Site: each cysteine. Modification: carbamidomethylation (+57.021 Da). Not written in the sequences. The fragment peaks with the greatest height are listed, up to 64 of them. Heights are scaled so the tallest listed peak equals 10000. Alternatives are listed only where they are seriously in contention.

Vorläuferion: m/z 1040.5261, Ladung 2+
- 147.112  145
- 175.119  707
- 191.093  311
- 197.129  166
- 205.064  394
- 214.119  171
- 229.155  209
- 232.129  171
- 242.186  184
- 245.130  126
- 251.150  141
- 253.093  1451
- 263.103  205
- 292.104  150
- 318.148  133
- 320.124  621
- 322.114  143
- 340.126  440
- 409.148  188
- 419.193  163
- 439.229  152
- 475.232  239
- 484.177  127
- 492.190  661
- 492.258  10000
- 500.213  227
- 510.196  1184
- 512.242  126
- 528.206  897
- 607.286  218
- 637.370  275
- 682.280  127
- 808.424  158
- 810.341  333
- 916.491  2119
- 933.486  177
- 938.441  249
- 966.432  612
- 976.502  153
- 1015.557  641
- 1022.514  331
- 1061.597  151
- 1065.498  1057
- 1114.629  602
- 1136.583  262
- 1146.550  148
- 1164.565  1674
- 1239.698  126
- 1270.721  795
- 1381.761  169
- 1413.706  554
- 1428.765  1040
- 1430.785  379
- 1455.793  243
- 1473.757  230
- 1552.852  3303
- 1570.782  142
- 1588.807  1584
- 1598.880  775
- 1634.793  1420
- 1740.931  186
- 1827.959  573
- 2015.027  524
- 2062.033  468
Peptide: HDSSTPGQGVVVPLVDPGYR
Estimated confidence: confident
Formula: C91H142N26O30
Share of listed intensity explained: 74%
Bond coverage: 12 of 19
Peaks accounted for: 175.119: y1 | 197.129: internal VP | 253.093: b2 | 318.148: internal PGY | 322.114: b3-H2O | 340.126: b3 | 409.148: b4-H2O | 439.229: internal PGQGV | 475.232: y4-NH3 | 492.258: y4 | 500.213: a5 | 510.196: b5-H2O | 528.206: b5 | 607.286: y5 | 682.280: b7 | 810.341: b8 | 916.491: y8 | 938.441: a10 | 966.432: b10 | 1015.557: y9 | 1065.498: b11 | 1114.629: y10 | 1146.550: b12-H2O | 1164.565: b12 | 1270.721: y12 | 1381.761: y13-NH3 | 1455.793: y14 | 1552.852: y15 | 1570.782: b16-H2O | 1588.807: b16 | 1740.931: y17 | 1827.959: y18

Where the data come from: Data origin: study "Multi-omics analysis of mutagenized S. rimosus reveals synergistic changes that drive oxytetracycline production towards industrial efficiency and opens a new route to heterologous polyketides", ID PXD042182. The specimen is from Streptomyces rimosus subsp. rimosus. The sample: material: cells. Digestion was done with trypsin. Data acquired on Q Exactive HF. Charge deconvolution was applied to those fragments whose charge was readable.